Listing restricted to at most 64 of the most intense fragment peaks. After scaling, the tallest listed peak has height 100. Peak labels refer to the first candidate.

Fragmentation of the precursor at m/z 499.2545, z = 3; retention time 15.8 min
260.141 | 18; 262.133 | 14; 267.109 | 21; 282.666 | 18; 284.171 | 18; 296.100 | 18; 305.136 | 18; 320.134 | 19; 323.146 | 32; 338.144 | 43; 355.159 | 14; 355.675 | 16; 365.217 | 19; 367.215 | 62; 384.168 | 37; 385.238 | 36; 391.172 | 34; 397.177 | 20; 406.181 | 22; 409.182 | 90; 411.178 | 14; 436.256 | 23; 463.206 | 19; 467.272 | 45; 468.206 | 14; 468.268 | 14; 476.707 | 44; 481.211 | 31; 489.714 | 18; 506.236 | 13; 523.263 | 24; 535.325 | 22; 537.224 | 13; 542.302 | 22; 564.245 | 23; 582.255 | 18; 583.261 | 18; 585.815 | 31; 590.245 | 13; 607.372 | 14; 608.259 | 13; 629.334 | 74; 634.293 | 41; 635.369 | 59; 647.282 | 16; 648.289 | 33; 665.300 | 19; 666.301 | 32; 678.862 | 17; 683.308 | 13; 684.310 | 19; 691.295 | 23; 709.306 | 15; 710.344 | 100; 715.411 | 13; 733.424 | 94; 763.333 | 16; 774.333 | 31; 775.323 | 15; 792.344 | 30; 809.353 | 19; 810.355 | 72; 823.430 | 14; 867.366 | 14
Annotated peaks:
267.109: b2
320.134: b3-H2O
338.144: b3
355.159: int. PQE
365.217: y3
367.215: y7²⁺
391.172: b4-H2O
409.182: b4
436.256: y4
506.236: b5
535.325: y5
634.293: b6
715.411: y7-H2O
733.424: y7
763.333: b7
Peptide call: EHAAPQEPTVAFAK, probability 0.99
PTMs: none
Calculated mass: 1494.7467 Da
Backbone bonds with an ion: 9 of 13
Protein: Bifunctional purine biosynthesis protein PurH (purH, Q1D898)
Protein's organism: Myxococcus xanthus
Neutral mass: 1494.742 Da
Stretches of unproven order: E1-H2, P8-T9, F12-K14

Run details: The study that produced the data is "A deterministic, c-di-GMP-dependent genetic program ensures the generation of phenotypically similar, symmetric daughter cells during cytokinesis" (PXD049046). Material from Myxococcus xanthus was analysed. Cells with biotin 100 µM and cephalexin 35 µg/ml for 4 h; RIPA lysis, streptavidin bead enrichment, on-bead trypsin digest, C18 desalting; nanoLC C18 40 min gradient, Orbitrap Exploris 480, data-dependent acquisition. Experimental condition: material: cells; treatment: biotin 100 µM and cephalexin 35 µg/ml; time: 4 h; medium: 1% CTT liquid medium; extract: streptavidin enrichment of biotinylated proteins, on-bead tryptic digest. Digested with trypsin. Instrument and fragmentation method: Orbitrap Exploris 480, HCD.